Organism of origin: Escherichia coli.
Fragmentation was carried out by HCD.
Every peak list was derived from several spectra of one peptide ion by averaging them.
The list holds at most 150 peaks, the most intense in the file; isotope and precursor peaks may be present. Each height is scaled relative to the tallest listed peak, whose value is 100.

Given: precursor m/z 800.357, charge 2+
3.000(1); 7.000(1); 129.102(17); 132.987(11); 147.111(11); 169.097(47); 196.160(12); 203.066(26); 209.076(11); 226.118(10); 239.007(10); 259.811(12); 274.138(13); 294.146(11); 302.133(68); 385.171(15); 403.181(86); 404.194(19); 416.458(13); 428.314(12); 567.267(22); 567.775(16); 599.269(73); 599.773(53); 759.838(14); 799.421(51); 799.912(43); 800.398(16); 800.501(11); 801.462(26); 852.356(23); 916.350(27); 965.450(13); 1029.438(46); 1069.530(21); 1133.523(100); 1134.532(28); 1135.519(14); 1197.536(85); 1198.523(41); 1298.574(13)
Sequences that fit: {"SDVTPALSEM(ox)MQM(ox)K": "possible, 55%", "SDVTPALSEMM(ox)QM(ox)K": "unlikely, 35%", "SDVTPALSEM(ox)M(ox)QMK": "unlikely, 5%"}
Positional isomers that this scan does not fully resolve.
Protein match: Ancillary SecYEG translocon subunit (yfgM, P76576)
Fragment matches for the leading candidate:
147.111 → y1+
294.146 → y2+
916.350 → y7+
1029.438 → y8+
1197.536 → y10+
599.269 → y10++
1298.574 → y11+
203.066 → b2+
302.133 → b3+
403.181 → b4+
129.102 → y1-H2O+
404.194 → y3-H2O+
852.356 → y7-CH4SO+
965.450 → y8-CH4SO+
1133.523 → y10-CH4SO+
567.267 → y10-CH4SO++
385.171 → b4-H2O+
274.138 → a3+
169.097 → internal-PA
567.775 → y10-CH4SO++ isotope
599.773 → y10++ isotope
1134.532 → y10-CH4SO+ isotope
1135.519 → y10-CH4SO+ 2nd isotope
1198.523 → y10+ isotope